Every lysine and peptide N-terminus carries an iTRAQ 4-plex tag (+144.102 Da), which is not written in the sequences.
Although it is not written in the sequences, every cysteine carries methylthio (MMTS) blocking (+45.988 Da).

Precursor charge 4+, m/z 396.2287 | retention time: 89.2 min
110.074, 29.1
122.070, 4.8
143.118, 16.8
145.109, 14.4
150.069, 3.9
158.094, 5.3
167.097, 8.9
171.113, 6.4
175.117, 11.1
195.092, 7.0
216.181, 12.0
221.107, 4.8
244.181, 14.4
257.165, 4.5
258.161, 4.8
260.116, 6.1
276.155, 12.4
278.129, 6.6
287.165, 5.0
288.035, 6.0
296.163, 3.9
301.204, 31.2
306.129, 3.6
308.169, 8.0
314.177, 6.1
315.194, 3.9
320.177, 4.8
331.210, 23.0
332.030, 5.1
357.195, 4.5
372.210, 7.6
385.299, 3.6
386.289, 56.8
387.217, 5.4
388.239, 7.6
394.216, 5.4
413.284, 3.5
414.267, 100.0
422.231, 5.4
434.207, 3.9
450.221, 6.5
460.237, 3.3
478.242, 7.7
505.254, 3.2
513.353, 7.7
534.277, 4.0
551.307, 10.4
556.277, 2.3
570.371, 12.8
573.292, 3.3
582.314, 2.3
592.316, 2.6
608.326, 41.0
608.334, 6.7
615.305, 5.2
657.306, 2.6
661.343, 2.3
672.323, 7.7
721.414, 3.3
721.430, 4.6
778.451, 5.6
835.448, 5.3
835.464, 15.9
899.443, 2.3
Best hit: VGIVGLGGLGHM(+15.99)GVR
ID confidence: firm
Also possible: n/a
Mods: oxidation on M12
Molecular formula: C66[13C]3H120N21[15N]O18S
Theoretical neutral mass: 1580.8943 Da
Matched intensity: 52%
Bonds covered: 10 of 14
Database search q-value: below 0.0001
Protein match: NAD(P)-dependent alcohol dehydrogenase (DN052_02750, A0A2W1K7R5)
Location: 179-193
Order taken from the database: I3-V4, G7-L9, G13-V14
Annotated peaks:
110.074, 29.1 = imm(H)
122.070, 4.8 = ?
143.118, 16.8 = ?
145.109, 14.4 = tag ion
150.069, 3.9 = ?
158.094, 5.3 = y1-NH3
167.097, 8.9 = ?
171.113, 6.4 = ?
175.117, 11.1 = y1
195.092, 7.0 = ?
216.181, 12.0 = a1
221.107, 4.8 = ?
244.181, 14.4 = b1
257.165, 4.5 = y2-NH3
258.161, 4.8 = ?
260.116, 6.1 = ?
276.155, 12.4 = ?
278.129, 6.6 = ?
287.165, 5.0 = ?
288.035, 6.0 = ?
296.163, 3.9 = ?
301.204, 31.2 = b2
306.129, 3.6 = ?
308.169, 8.0 = LGH internal
314.177, 6.1 = y3-NH3
315.194, 3.9 = ?
320.177, 4.8 = ?
331.210, 23.0 = y3
332.030, 5.1 = ?
357.195, 4.5 = y11^3
372.210, 7.6 = ?
385.299, 3.6 = ?
386.289, 56.8 = a3
387.217, 5.4 = ?
388.239, 7.6 = ?
394.216, 5.4 = ?
413.284, 3.5 = ?
414.267, 100.0 = ?
422.231, 5.4 = ?
434.207, 3.9 = ?
450.221, 6.5 = y9^2
460.237, 3.3 = y4-H2O
478.242, 7.7 = y4
505.254, 3.2 = ?
513.353, 7.7 = b4
534.277, 4.0 = ?
551.307, 10.4 = y5-CH4SO
556.277, 2.3 = ?
570.371, 12.8 = b5
573.292, 3.3 = ?
582.314, 2.3 = ?
592.316, 2.6 = ?
608.326, 41.0 = y6-CH4SO
608.334, 6.7 = ?
615.305, 5.2 = y5
657.306, 2.6 = ?
661.343, 2.3 = ?
672.323, 7.7 = y6
721.414, 3.3 = y7-CH4SO
721.430, 4.6 = ?
778.451, 5.6 = ?
835.448, 5.3 = y9-CH4SO
835.464, 15.9 = ?
899.443, 2.3 = y9

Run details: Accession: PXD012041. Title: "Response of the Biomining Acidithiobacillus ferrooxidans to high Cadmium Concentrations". The sample analysed here came from Acidithiobacillus ferrooxidans ATCC 53993. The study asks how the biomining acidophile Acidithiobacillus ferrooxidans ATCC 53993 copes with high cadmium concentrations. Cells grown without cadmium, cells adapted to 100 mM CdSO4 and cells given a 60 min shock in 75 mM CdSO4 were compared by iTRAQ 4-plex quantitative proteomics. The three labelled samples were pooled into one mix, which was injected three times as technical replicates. Sample conditions: strain: ATCC 53993; material: cells; itraq mix: control (114), adapted to 100 mM CdSO4 (115), 60 min shock in 75 mM CdSO4 (116). Cleavage enzyme: trypsin. Measured on TripleTOF 5600.